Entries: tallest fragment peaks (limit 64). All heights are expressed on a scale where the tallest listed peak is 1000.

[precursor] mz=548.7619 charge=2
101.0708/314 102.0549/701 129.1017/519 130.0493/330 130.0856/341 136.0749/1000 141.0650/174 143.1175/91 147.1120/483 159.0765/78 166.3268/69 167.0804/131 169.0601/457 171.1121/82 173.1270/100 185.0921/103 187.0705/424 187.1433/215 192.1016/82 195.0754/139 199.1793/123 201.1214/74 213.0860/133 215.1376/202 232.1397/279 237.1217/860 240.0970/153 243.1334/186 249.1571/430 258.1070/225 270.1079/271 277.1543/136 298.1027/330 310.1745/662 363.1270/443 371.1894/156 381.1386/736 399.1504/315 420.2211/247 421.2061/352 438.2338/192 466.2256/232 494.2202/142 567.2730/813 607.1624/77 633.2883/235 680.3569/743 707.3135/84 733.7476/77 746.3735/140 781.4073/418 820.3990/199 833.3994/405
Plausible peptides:
1. EGETLEQYK [confident, 99%]
Modifications: none
Formula: C47H73N11O19
Error: +0.8 ppm
Matched intensity: 60%
Bond coverage: 7 of 8
Observed mass: 1095.509 Da
Stretches of unproven order: E1-G2
Annotation: 147.11 -> y1; 310.17 -> y2; 438.23 -> y3; 567.27 -> y4; 680.36 -> y5; 781.41 -> y6; 187.07 -> b2; 129.10 -> y1-18; 130.09 -> y1-17; 420.22 -> y3-18; 421.21 -> y3-17; 169.06 -> b2-18; 298.10 -> b3-18; 399.15 -> b4-18; 102.05 -> a1; 159.08 -> a2; 187.14 -> internal TL-28; 215.14 -> internal TL; 240.10 -> internal EQ-18; 243.13 -> internal LE; 258.11 -> internal EQ; 371.19 -> internal LEQ; 101.07 -> Q immonium; 136.07 -> Y immonium

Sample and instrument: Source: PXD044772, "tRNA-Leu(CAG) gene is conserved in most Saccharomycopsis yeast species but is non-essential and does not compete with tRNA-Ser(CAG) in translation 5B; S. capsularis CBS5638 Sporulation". Species of origin: Saccharomycopsis capsularis. Proteolysis was carried out with trypsin. Instrument used: Q Exactive. Fragments with a clear isotope pattern were recalculated as singly charged ions.